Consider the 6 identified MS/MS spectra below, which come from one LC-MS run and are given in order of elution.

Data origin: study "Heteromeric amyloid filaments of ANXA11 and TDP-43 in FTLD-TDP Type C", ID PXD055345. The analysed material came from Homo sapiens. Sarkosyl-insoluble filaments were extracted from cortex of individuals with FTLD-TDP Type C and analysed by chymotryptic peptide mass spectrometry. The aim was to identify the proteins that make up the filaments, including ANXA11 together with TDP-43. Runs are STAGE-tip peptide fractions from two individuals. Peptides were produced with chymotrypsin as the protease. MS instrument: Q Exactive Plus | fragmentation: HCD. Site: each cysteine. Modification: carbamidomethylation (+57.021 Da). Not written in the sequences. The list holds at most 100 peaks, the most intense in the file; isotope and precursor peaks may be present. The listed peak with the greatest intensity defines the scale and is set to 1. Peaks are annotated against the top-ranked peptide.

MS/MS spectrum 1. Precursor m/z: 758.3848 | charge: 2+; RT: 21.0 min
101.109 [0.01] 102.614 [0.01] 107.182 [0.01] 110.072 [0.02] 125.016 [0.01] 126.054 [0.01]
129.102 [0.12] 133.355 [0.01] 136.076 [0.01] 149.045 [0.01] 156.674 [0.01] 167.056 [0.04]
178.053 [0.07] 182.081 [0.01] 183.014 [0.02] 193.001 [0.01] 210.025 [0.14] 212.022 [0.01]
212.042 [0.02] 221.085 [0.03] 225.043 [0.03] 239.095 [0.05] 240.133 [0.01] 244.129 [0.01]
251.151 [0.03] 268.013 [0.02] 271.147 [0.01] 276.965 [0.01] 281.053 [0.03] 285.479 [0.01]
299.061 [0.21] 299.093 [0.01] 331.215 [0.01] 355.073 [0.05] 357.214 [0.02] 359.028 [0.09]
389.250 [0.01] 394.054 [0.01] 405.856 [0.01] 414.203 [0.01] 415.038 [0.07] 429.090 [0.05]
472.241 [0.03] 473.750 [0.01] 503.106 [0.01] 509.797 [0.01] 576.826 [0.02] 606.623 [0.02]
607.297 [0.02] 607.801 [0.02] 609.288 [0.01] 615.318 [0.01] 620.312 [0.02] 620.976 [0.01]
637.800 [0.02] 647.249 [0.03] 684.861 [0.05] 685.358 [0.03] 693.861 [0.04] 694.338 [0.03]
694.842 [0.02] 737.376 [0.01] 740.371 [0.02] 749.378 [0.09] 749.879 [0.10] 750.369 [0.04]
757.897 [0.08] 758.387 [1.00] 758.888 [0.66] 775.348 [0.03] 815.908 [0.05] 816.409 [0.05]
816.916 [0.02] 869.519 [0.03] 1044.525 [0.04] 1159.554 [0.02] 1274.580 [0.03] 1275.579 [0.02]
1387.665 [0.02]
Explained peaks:
m/z 647.249: y6
m/z 775.348: y7
m/z 1044.525: y9
m/z 1159.554: y10
m/z 1274.580: y11
m/z 637.800: y11++
m/z 1387.665: y12
m/z 694.338: y12++
m/z 357.214: b3
m/z 472.241: b4
m/z 869.519: b7
m/z 576.826: b10++
m/z 684.861: b12++
m/z 101.109: a1
m/z 749.378: precursor-H2O++
m/z 749.879: precursor-NH3++
m/z 758.387: precursor++
m/z 685.358: b12++ isotope
m/z 694.842: y12++ isotope
m/z 758.888: precursor++ isotope
m/z 1275.579: y11 isotope
ID: KIDDIRKPGESEE (prob. 0.99)
Formula: C63H106N18O25; Observed mass: 1514.755 Da; Order not shown by the fragments: I5-R6, P8-E10, S11-E12

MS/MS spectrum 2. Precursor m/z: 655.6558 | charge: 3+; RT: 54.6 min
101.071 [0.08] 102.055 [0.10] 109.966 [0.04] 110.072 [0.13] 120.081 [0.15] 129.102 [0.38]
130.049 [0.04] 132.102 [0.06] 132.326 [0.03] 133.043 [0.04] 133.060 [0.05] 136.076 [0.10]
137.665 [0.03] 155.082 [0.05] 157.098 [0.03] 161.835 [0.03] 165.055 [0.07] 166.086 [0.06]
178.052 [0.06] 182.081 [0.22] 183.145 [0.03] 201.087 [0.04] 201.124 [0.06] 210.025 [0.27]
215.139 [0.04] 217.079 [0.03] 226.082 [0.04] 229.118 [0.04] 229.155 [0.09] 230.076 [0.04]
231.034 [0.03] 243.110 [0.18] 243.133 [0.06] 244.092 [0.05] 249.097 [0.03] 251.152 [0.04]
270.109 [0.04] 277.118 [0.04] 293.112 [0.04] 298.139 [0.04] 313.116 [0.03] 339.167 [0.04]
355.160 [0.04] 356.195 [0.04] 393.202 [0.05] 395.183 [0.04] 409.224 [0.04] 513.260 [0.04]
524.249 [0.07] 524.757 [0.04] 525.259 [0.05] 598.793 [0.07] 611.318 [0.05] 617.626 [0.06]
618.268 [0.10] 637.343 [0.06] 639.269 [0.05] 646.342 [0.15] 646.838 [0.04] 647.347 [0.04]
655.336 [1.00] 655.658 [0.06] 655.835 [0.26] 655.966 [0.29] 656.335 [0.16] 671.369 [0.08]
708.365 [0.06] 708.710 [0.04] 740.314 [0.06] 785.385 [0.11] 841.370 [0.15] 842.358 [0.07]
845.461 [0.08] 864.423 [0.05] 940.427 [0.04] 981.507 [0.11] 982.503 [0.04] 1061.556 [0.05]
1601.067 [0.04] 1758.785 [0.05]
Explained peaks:
m/z 182.081: y1
m/z 409.224: y3
m/z 524.249: y4
m/z 639.269: y5
m/z 740.314: y6
m/z 841.370: y7
m/z 940.427: y8
m/z 166.086: b3++
m/z 671.369: b6
m/z 513.260: b10++
m/z 655.658: precursor+++
m/z 101.071: immonium Q
m/z 102.055: immonium E
m/z 136.076: immonium Y
ID: KSDVLQPGAEVTTDDRAY (prob. 0.99)
Formula: C83H133N23O32; Observed mass: 1963.946 Da; Order not shown by the fragments: K1-D3, V4-Q6, P7-E10, R16-A17

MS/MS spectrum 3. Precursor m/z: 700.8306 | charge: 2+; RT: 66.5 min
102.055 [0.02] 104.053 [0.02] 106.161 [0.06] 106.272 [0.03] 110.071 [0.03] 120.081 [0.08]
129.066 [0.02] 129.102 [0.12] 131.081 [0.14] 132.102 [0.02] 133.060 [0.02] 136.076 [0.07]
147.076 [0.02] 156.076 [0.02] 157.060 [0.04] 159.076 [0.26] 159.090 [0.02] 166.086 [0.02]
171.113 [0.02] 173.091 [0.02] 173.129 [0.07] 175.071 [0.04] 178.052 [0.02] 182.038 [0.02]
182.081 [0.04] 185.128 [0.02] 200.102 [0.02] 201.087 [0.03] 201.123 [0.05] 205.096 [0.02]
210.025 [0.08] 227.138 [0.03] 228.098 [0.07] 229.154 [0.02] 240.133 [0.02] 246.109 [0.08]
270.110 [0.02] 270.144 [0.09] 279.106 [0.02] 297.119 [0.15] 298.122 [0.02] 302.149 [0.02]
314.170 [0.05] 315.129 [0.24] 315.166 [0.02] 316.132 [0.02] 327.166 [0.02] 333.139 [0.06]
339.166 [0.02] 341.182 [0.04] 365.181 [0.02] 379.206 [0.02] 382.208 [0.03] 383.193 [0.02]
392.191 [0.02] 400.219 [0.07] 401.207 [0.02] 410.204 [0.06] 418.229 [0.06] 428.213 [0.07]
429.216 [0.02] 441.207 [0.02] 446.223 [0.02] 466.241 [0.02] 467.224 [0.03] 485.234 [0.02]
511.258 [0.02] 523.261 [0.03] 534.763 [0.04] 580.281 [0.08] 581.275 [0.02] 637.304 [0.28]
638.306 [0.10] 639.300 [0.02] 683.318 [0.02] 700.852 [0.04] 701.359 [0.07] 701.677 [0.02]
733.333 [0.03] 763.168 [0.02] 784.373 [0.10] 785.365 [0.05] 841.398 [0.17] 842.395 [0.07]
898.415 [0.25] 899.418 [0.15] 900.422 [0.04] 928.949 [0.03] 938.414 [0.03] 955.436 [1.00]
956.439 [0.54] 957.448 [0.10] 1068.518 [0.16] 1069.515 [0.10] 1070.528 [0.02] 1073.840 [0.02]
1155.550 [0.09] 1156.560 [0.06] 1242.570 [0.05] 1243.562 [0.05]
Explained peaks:
m/z 166.086: y1
m/z 379.206: y3
m/z 466.241: y4
m/z 523.261: y5
m/z 580.281: y6
m/z 637.304: y7
m/z 784.373: y8
m/z 841.398: y9
m/z 898.415: y10
m/z 955.436: y11
m/z 1068.518: y12
m/z 534.763: y12++
m/z 1155.550: y13
m/z 1242.570: y14
m/z 159.076: b2
m/z 246.109: b3
m/z 333.139: b4
m/z 446.223: b5
m/z 205.096: y2-H2O
m/z 938.414: y11-NH3
m/z 228.098: b3-H2O
m/z 315.129: b4-H2O
m/z 428.213: b5-H2O
m/z 485.234: b6-H2O
m/z 131.081: a2
m/z 418.229: a5
m/z 147.076: internal SS-CO
m/z 157.060: internal SS-H2O
m/z 171.113: internal LG
m/z 173.129: internal SL-CO
m/z 175.071: internal SS
m/z 201.123: internal SL
m/z 315.166: internal SLGG
m/z 120.081: immonium F
m/z 316.132: b4-H2O isotope
m/z 429.216: b5-H2O isotope
m/z 638.306: y7 isotope
m/z 842.395: y9 isotope
m/z 899.418: y10 isotope
m/z 900.422: y10 2nd isotope
m/z 956.439: y11 isotope
m/z 957.448: y11 2nd isotope
m/z 1069.515: y12 isotope
m/z 1156.560: y13 isotope
ID: SASSLGGGFGGGSRGF (prob. 0.99)
Formula: C59H89N19O21; Observed mass: 1399.647 Da; Order not shown by the fragments: S1-A2, R14-G15

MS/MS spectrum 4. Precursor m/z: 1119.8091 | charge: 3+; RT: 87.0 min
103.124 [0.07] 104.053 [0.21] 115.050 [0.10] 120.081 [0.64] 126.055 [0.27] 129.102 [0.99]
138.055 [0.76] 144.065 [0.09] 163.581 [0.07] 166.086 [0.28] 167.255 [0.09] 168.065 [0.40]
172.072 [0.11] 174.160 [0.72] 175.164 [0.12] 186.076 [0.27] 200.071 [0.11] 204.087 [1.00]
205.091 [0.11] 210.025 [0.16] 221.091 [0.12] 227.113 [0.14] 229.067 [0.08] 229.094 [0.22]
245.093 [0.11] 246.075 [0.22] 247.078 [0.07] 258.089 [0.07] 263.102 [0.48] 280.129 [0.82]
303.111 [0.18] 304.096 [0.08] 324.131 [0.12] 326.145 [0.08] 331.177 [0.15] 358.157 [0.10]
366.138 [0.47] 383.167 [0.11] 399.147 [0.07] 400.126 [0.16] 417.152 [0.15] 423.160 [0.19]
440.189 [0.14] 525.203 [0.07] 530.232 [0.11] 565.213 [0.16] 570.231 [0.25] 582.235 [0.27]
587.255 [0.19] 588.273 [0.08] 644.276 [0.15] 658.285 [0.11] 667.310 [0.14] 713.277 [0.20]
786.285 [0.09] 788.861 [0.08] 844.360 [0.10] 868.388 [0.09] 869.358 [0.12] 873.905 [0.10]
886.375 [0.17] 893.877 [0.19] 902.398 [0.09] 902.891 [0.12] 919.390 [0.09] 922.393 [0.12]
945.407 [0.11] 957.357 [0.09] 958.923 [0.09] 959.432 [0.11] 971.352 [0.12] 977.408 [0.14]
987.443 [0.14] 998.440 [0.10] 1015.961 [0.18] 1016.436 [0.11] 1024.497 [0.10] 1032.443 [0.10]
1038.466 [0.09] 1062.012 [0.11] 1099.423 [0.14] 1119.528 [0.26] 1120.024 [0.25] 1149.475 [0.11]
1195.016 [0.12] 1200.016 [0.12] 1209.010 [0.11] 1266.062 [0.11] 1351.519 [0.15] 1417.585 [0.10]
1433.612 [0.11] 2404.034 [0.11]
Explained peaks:
m/z 166.086: y1
m/z 280.129: y2
m/z 582.235: y6
m/z 713.277: y7
m/z 1099.423: y11
m/z 115.050: b2
m/z 229.094: b3
m/z 326.145: b4
m/z 383.167: b5
m/z 440.189: b6
m/z 587.255: b7
m/z 644.276: b8
m/z 886.375: b10
m/z 902.398: b21++
m/z 987.443: b23++
m/z 1015.961: b24++
m/z 1266.062: b29++
m/z 263.102: y2-NH3
m/z 565.213: y6-NH3
m/z 366.138: b5-NH3
m/z 423.160: b6-NH3
m/z 570.231: b7-NH3
m/z 869.358: b10-NH3
m/z 893.877: b21-NH3++
m/z 922.393: b22-NH3++
m/z 172.072: internal GGG
m/z 303.111: internal NMG
m/z 530.232: internal PGGFGN
m/z 104.053: immonium M
m/z 120.081: immonium F
ID: GGNPGGFGNQGGFGNSRGGGAGLGNNQGSNMGGGMNF (prob. 0.99)
Formula: C135H201N49O49S2; Observed mass: 3356.405 Da; Order not shown by the fragments: N9-Q10, G11-A21, G22-L23, Q27-S29, G32-M35

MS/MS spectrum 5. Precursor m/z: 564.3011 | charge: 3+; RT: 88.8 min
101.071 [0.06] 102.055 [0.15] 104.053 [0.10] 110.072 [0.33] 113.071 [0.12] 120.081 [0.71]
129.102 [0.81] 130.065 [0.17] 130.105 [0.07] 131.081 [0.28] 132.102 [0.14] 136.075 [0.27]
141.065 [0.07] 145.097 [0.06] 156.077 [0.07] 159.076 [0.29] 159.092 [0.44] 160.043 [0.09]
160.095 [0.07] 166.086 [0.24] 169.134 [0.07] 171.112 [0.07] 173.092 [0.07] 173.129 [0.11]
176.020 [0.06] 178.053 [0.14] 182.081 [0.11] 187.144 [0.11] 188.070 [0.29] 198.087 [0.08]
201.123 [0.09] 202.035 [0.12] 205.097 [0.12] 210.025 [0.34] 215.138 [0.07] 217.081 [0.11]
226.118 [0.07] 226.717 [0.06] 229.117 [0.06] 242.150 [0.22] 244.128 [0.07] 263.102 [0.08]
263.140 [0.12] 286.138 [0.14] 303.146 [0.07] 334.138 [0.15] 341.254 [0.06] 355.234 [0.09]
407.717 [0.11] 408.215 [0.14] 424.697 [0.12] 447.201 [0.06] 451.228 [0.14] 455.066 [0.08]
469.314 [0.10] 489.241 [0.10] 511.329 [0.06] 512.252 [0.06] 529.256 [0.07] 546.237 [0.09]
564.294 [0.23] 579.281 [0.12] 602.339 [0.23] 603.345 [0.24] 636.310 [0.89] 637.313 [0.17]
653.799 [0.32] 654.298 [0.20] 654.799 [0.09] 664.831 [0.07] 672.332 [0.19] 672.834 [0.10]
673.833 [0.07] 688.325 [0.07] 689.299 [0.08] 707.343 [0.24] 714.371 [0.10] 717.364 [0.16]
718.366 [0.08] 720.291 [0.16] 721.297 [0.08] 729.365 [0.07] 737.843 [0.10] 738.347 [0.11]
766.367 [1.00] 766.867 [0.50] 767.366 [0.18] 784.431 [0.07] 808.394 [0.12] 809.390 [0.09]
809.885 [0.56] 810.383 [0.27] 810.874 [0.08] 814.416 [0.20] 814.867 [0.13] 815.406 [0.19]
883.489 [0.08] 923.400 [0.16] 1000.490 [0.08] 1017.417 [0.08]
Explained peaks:
m/z 166.086: y1
m/z 451.228: y3
m/z 226.118: y3++
m/z 579.281: y4
m/z 636.310: y5
m/z 707.343: y6
m/z 808.394: y7
m/z 341.254: b3
m/z 469.314: b4
m/z 355.234: internal LQI
m/z 101.071: immonium Q
m/z 102.055: immonium E
m/z 120.081: immonium F
m/z 159.092: immonium W
m/z 160.095: immonium W isotope
m/z 637.313: y5 isotope
m/z 809.390: y7 isotope
ID: VKLQIWDTAGQERF (prob. 0.98)
Formula: C77H119N21O22; Observed mass: 1689.881 Da; Order not shown by the fragments: V1-L3, I5-D7, E12-R13
Likely also present: ASGMARDWPDARGIW (3+, m/z 563.60): b2 159.076, y1 205.097, y5 602.339, b7 689.299, y6 717.364, y7 814.416

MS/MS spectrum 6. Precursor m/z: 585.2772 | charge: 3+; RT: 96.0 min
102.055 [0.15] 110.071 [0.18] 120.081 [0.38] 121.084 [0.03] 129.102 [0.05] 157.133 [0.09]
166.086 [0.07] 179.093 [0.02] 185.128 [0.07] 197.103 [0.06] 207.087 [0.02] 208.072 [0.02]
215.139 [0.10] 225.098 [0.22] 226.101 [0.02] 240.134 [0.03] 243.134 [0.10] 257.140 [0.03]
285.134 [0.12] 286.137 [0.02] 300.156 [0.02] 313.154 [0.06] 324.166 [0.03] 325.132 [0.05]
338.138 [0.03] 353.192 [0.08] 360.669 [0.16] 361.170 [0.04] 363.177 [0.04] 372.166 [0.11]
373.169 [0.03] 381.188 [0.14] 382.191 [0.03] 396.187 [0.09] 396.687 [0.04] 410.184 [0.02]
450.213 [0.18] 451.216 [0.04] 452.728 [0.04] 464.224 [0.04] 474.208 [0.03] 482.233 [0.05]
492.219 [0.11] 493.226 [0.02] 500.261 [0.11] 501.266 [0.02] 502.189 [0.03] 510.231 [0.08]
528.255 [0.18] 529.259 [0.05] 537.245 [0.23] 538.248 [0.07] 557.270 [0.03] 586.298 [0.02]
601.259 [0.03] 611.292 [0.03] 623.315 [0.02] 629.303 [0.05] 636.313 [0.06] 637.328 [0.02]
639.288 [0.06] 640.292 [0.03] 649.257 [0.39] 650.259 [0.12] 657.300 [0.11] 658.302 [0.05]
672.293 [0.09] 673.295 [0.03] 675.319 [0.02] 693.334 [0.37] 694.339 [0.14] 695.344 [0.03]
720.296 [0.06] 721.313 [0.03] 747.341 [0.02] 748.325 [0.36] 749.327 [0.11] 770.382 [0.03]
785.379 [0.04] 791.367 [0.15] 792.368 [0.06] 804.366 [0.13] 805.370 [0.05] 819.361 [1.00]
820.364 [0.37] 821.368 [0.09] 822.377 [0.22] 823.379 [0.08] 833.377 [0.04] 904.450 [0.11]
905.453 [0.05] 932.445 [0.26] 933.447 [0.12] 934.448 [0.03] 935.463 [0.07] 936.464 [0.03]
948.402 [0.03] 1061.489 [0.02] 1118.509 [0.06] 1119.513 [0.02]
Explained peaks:
m/z 166.086: y1
m/z 313.154: y2
m/z 450.213: y3
m/z 537.245: y4
m/z 636.313: y5
m/z 693.334: y6
m/z 822.377: y7
m/z 935.463: y8
m/z 649.257: b5
m/z 325.132: b5++
m/z 748.325: b6
m/z 819.361: b7
m/z 410.184: b7++
m/z 932.445: b8
m/z 1061.489: b9
m/z 1118.509: b10
m/z 675.319: y6-H2O
m/z 804.366: y7-H2O
m/z 791.367: a7
m/z 904.450: a8
m/z 157.133: internal AL-CO
m/z 185.128: internal AL
m/z 197.103: internal SH-CO
m/z 207.087: internal SH-H2O
m/z 215.139: internal LE-CO
m/z 225.098: internal SH
m/z 243.134: internal LE
m/z 257.140: internal HF-CO
m/z 285.134: internal HF
m/z 286.137: internal DVA
m/z 300.156: internal LEG
m/z 324.166: internal VSH
m/z 372.166: internal SHF
m/z 373.169: internal EGVS
m/z 381.188: internal GVSH
m/z 502.189: internal DRDD
m/z 102.055: immonium E
m/z 110.071: immonium H
m/z 120.081: immonium F
m/z 121.084: immonium F isotope
m/z 226.101: internal SH isotope
m/z 382.191: internal GVSH isotope
m/z 451.216: y3 isotope
m/z 538.248: y4 isotope
m/z 650.259: b5 isotope
m/z 694.339: y6 isotope
m/z 695.344: y6 2nd isotope
m/z 749.327: b6 isotope
m/z 792.368: a7 isotope
m/z 805.370: y7-H2O isotope
m/z 820.364: b7 isotope
m/z 821.368: b7 2nd isotope
m/z 823.379: y7 isotope
m/z 905.453: a8 isotope
m/z 933.447: b8 isotope
m/z 934.448: b8 2nd isotope
m/z 936.464: y8 isotope
m/z 1119.513: b10 isotope
ID: FDRDDVALEGVSHFF (prob. 0.99)
Formula: C80H112N20O25; Observed mass: 1752.810 Da; Order not shown by the fragments: F1-D5